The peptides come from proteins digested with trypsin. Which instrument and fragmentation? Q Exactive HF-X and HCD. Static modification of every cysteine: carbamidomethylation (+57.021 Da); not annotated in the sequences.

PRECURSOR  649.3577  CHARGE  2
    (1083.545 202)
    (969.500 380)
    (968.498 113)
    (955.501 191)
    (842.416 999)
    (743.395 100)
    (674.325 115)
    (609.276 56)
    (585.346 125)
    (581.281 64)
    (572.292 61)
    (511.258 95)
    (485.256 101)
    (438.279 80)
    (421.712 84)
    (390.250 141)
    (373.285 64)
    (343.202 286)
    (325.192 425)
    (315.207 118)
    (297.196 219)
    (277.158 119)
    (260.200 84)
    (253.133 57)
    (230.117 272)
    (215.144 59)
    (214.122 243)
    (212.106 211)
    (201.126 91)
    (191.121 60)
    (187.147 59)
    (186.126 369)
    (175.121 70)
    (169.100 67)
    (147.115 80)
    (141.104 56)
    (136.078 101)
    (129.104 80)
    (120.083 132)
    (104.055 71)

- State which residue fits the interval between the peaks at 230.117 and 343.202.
  Gap of 113.085 observed, consistent with residue mass 113.084 for leucine or isoleucine (L/I).

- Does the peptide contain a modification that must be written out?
  Modifications to report: none.

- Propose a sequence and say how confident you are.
  GATIIPAYGGYSK [90%]

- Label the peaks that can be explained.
  129.104: y1-H2O
136.078: immonium Y
141.104: internal-PA-CO
147.115: y1
169.100: internal-PA
212.106: b3-H2O
230.117: b3
315.207: a4
325.192: b4-H2O
343.202: b4
421.712: y8^2
438.279: b5-H2O
511.258: y5
609.276: internal-PAYGGY
674.325: y6
842.416: y8
955.501: y9